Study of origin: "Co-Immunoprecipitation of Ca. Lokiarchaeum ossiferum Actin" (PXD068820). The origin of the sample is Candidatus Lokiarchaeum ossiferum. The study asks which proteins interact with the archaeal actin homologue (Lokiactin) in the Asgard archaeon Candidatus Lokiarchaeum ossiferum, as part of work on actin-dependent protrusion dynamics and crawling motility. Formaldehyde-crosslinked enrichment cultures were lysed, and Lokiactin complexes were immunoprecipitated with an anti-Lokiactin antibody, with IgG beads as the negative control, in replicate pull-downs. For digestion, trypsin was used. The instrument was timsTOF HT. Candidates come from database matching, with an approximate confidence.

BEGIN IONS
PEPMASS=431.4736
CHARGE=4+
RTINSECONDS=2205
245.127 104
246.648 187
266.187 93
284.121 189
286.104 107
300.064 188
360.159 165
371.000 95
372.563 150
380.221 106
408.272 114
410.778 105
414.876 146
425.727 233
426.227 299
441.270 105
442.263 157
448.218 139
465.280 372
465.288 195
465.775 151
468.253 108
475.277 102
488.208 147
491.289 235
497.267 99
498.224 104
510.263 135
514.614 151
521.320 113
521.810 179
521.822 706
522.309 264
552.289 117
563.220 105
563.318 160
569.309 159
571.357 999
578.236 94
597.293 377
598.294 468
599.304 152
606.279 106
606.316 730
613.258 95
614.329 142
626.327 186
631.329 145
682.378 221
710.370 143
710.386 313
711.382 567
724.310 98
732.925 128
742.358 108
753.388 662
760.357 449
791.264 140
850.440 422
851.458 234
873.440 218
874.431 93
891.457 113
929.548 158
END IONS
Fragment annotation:
ion	m/z
y4	491.289
y5	606.316
y6	753.388
y7	850.440
y7++	425.727
b5	631.329
b6	760.357
b7	873.440
b6-H2O	742.358
int. PRVD	468.253
int. PRVDE	597.293
Best candidate: YPRVDEIPFDSTRK, probable
Mods: none; Molecular formula: C77H119N21O24; Intensity explained: 27%; Organism: Candidatus Lokiarchaeum; Measured neutral mass: 1721.865 Da